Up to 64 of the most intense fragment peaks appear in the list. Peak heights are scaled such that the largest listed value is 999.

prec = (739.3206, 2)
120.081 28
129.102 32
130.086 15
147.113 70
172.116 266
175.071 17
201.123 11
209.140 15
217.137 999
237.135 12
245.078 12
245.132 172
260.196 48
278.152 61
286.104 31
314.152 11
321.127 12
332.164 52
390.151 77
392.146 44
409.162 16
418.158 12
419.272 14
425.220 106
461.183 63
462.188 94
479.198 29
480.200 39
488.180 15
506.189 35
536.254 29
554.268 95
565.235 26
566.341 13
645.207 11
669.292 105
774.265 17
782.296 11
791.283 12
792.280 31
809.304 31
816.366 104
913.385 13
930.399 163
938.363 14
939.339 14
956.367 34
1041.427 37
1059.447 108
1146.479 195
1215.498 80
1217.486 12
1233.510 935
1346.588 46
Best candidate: MISSENFDEFMK, 99%
Modifications: none
Molecular formula: C64H96N14O22S2
Precursor mass error: +0.1 ppm
Share of listed intensity explained: 80%
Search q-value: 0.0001
Protein: Fatty acid-binding protein, muscle (LOC113493519, A0A7E5VGA5)
Location: 10-21
Neutral mass: 1476.627 Da
Order taken from the database: none
Ion assignments: 120.081 [imm(F)], 129.102 [y1-H2O], 130.086 [y1-NH3], 147.113 [y1], 175.071 [int SS], 201.123 [int IS], 217.137 [a2], 245.078 [int DE], 245.132 [b2], 278.152 [y2], 314.152 [b3-H2O], 332.164 [b3], 392.146 [int FDE], 418.158 [int SSEN], 425.220 [y3], 506.189 [int ENFD], 536.254 [y4-H2O], 554.268 [y4], 565.235 [y9-NH3++], 669.292 [y5], 816.366 [y6], 913.385 [y7-NH3], 930.399 [y7], 1041.427 [y8-H2O], 1059.447 [y8], 1146.479 [y9], 1215.498 [y10-H2O], 1233.510 [y10], 1346.588 [y11]

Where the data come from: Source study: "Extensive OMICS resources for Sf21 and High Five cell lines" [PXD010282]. Organisms in this study: Spodoptera frugiperda and Trichoplusia ni. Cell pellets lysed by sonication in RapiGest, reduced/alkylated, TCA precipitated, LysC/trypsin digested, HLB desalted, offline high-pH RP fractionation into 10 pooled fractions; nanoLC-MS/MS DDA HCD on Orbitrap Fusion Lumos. Sample conditions: strain: High Five; material: cells; extract: tryptic peptides, high pH reversed-phase prefractionated; method: MaxQuant Andromeda peak list, HCD FTMS. Digestion: trypsin. Where isotope peaks gave a fragment's charge, it was converted to its singly charged m/z.